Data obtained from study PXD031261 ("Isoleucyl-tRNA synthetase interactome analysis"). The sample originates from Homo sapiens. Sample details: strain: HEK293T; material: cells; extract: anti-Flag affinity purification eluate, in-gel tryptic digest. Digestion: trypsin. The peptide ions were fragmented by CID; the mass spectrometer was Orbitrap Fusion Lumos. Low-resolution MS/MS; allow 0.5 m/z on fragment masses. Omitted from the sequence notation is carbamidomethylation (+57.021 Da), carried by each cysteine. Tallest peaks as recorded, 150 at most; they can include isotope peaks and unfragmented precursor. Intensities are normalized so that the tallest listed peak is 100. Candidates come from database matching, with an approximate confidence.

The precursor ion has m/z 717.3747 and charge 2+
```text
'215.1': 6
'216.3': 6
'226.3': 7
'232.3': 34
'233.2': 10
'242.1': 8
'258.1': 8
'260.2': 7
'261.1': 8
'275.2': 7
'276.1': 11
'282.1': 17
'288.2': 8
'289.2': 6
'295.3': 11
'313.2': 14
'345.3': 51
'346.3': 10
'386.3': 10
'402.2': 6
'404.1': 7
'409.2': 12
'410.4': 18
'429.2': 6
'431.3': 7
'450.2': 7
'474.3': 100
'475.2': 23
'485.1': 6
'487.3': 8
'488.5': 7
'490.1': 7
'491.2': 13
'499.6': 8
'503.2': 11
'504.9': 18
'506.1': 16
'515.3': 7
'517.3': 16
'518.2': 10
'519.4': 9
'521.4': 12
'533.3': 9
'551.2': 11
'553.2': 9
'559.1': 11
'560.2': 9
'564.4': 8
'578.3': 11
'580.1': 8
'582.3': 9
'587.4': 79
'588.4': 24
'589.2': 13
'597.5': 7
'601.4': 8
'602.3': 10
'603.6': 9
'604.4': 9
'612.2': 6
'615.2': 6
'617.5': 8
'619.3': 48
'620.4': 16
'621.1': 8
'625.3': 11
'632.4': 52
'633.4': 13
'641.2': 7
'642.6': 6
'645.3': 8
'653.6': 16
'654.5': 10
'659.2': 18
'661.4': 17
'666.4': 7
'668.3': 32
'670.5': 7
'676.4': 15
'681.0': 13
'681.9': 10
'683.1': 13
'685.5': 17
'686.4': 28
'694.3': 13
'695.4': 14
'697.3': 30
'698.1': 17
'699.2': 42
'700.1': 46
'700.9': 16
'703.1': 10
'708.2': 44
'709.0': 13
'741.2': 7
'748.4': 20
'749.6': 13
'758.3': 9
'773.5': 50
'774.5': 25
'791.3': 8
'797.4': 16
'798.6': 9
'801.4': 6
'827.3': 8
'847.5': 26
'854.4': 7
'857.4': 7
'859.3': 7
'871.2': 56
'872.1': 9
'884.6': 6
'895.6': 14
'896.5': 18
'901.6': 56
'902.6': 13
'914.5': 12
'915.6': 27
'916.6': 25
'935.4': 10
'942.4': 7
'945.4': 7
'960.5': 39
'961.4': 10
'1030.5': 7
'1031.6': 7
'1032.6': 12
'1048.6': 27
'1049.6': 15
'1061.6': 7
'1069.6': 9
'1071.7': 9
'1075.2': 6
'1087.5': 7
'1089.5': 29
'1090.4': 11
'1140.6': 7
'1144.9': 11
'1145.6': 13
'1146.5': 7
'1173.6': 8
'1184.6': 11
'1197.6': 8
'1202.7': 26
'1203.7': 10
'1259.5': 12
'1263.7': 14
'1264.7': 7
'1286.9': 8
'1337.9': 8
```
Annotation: 215.1 -> y2-17, 232.3 -> y2, 258.1 -> b3, 345.3 -> y3, 386.3 -> b4, 474.3 -> y4, 475.2 -> y4 13C, 515.3 -> b5-18, 533.3 -> b5, 587.4 -> y5, 588.4 -> y5 13C, 632.4 -> y11^2+, 686.4 -> y6, 708.2 -> parent-18^2+, 748.4 -> b7, 773.5 -> y7, 774.5 -> y7 13C, 847.5 -> b8, 884.6 -> y8-17, 901.6 -> y8, 902.6 -> y8 13C, 942.4 -> b9-18, 960.5 -> b9, 961.4 -> b9 13C, 1030.5 -> y9-18, 1048.6 -> y9, 1049.6 -> y9 13C, 1089.5 -> b10, 1090.4 -> b10 13C, 1202.7 -> b11, 1203.7 -> b11 13C, 1263.7 -> y11, 1264.7 -> y11 13C
Interpretation: AVSQM(ox)QSVIELGR [almost certain, 99%]
Mods: oxidation on M5
Formula: C59H104N18O21S
Monoisotopic mass: 1432.7344 Da
Matched intensity: 38%
Bond coverage: 10 of 12
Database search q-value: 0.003
From protein: Isoleucine--tRNA ligase, cytoplasmic (IARS1, P41252)
Species: Homo sapiens
Measured neutral mass: 1432.735 Da
Termini: one end was not made by the enzyme
Order not fixed by the main ion series: A1-V2, G12-R13